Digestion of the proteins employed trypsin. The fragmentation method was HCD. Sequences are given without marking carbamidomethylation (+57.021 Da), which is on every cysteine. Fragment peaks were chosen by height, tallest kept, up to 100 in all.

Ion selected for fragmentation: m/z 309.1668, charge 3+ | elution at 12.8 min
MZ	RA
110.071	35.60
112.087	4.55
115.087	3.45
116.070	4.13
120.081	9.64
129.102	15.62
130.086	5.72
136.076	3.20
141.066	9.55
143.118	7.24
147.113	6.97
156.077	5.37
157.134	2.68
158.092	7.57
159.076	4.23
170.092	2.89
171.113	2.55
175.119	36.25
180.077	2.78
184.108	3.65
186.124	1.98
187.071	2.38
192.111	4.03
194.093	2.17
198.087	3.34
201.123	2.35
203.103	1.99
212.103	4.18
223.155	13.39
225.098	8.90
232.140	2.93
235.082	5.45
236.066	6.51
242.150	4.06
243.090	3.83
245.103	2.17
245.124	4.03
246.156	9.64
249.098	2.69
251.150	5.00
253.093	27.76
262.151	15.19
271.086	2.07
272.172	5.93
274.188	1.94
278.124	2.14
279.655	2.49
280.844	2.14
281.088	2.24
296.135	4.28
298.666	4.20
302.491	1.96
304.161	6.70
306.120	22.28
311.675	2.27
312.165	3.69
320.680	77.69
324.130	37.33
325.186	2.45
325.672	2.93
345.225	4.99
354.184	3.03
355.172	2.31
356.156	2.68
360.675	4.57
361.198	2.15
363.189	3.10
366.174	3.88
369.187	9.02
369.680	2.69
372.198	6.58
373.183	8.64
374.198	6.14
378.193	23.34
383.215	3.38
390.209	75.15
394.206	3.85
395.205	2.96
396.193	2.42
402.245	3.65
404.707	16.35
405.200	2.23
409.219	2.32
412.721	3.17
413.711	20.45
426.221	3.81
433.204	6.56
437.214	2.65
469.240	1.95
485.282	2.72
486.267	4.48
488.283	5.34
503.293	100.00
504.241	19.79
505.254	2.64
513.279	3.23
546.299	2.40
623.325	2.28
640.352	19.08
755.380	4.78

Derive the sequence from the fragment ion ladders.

Precursor: m/z 309.1668; charge: 3+; neutral mass: 924.479 Da.

y series, read from the C-terminus, beginning at water plus a proton (19.018):
y1 175.119: +156.101 = R
y2 262.151: +87.032 = S
y3 390.209: +128.058 = Q
y4 503.293: +113.084 = L/I
y5 640.352: +137.059 = H
y6 755.380: +115.028 = D
Gap between the last y ion and the whole peptide (MH+): 170.11 = tentatively A + V, or G + L/I, order unknown

Putting the steps together: [170.11]DHLQSR. This is not a full sequence. Read L as L or I.

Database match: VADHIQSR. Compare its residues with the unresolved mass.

170.11 Da is VA, whose residues add up to 170.106.
Whole peptide: calculated 924.478 Da, measured 924.479.

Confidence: 0.99
Peaks accounted for:
y1: 175.119
y2: 262.151
y3: 390.209
y4: 503.293
y5: 640.352
y5^2: 320.680
y6: 755.380
y6^2: 378.193
y7^2: 413.711
b2: 171.113
b4^2: 212.103
y1-NH3: 158.092
y2-NH3: 245.124
y3-H2O: 372.198
y3-NH3: 373.183
y4-H2O: 485.282
y4-NH3: 486.267
y5-NH3: 623.325
y5-H2O^2: 311.675
y5-NH3^2: 312.165
y6-H2O^2: 369.187
y6-NH3^2: 369.680
y7-H2O^2: 404.707
y7-NH3^2: 405.200
a2: 143.118
int(AD-CO): 159.076
int(AD): 187.071
int(HI-CO): 223.155
int(DH-CO): 225.098
int(IQ): 242.150
int(HI): 251.150
int(DH): 253.093
int(ADH): 324.130
int(DHI): 366.174
int(ADHI): 437.214
imm(H): 110.071
imm(R-NH3): 112.087